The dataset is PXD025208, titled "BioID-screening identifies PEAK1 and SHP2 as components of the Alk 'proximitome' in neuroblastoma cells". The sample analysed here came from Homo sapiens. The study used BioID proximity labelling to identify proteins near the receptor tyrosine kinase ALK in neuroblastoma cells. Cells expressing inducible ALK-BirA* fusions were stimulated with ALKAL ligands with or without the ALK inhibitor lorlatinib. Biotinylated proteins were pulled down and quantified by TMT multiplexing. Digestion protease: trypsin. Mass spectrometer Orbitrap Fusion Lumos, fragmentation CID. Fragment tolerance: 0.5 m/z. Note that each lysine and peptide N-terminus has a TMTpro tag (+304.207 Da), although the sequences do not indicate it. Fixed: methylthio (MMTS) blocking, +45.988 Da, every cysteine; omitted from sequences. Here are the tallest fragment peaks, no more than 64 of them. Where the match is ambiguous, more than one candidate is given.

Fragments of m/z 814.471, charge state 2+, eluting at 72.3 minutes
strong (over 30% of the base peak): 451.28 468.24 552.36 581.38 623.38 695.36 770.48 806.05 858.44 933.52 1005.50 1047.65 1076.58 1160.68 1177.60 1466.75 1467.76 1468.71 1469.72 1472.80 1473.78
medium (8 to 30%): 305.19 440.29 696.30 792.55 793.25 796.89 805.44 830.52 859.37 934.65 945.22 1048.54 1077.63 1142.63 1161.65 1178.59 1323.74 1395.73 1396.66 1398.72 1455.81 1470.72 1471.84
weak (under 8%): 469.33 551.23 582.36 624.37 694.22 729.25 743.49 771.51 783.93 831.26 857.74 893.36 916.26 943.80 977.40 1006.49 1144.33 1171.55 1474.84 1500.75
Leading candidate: YLNYFATK (prob. 99%)
PTMs: only the fixed ones
Calculated mass: 1626.9267 Da
Intensity explained: 54%
Bonds covered: 7 of 7
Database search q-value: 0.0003
Observed mass: 1626.927 Da
Explained peaks:
1160.68  y7
1047.65  y6
770.48  y4
858.44  b4
623.38  y3
552.36  y2
581.38  b2
468.24  b1
933.52  y5
1076.58  b6
695.36  b3
1005.50  b5
1177.60  b7
451.28  y1
805.44  parent-H2O++
440.29  a1
1048.54  y6 M+1
1161.65  y7 M+1
696.30  b3 M+1
859.37  b4 M+1
1178.59  b7 M+1
1077.63  b6 M+1
934.65  y5 M+1
1142.63  y7-H2O
624.37  y3 M+1
771.51  y4 M+1
1006.49  b5 M+1
469.33  b1 M+1
582.36  b2 M+1